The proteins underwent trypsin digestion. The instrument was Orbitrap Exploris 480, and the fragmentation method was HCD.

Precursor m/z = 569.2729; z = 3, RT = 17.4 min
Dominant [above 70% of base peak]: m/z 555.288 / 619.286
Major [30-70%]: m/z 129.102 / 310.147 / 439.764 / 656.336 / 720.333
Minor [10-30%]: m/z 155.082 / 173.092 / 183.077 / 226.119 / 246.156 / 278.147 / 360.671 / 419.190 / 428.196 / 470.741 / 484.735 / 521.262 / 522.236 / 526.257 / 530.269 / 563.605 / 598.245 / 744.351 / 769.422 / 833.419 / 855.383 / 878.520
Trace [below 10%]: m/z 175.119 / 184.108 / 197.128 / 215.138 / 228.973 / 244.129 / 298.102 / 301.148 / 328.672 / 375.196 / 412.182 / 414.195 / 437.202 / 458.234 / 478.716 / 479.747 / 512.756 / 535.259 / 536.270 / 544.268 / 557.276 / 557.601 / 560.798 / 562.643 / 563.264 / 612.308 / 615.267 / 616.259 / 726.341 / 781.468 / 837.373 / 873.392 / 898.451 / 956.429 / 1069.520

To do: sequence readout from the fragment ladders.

Precursor m/z 569.2729, charge 3+, neutral mass 1704.797 Da.

y ladder, starting at 19.018 for water plus a proton, read from the C-terminus:
y1 175.119: +156.101 = R
y2 246.156: +71.037 = A
y3 375.196: +129.040 = E
y4 522.236: +147.040 = M(+15.99)
y5 619.286: +97.050 = P
y6 720.333: +101.047 = T
y7 833.419: +113.086 = L/I
The whole peptide (MH+) lies 872.39 above the last y ion, matching an unread stretch

b-ion ladder, read starting at the N-terminus, from a single proton (1.007):
b? 616.259: +615.252 = an unread stretch
b? 744.351: +128.092 = K
b? 873.392: +129.041 = E

Together the steps give [615.252 Da]KELTPM(ox)EAR, with each open stretch written as its mass. Leu and Ile weigh the same, so both are written L.

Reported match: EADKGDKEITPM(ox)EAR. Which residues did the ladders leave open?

EADKGD accounts for the 615.252 gap (calc. 615.250).
The peptide's calculated mass is 1704.799 Da.

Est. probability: 0.99
Peak identities: a2 173.092, y1 175.119, b2-H2O 183.077, internal-IT-H2O 197.128, internal-IT 215.138, internal-DK 244.129, y2 246.156, y5-CH4SO^2 278.147, b3-H2O 298.102, internal-DKG 301.148, y5^2 310.147, y6-CH4SO^2 328.672, y6^2 360.671, y3 375.196, b8-H2O^2 428.196, b8^2 437.202, y4-CH4SO 458.234, b9-H2O^2 484.735, y4 522.236, y14^3 526.257, b10-H2O^2 535.259, b10^2 544.268, y5-CH4SO 555.288, precursor-H2O^3 563.264, b6-H2O 598.245, b6 616.259, y5 619.286, y6-CH4SO 656.336, y6 720.333, b7-H2O 726.341, b7 744.351, y7-CH4SO 769.422, y7 833.419, b8-H2O 855.383, b8 873.392, b10-H2O 1069.520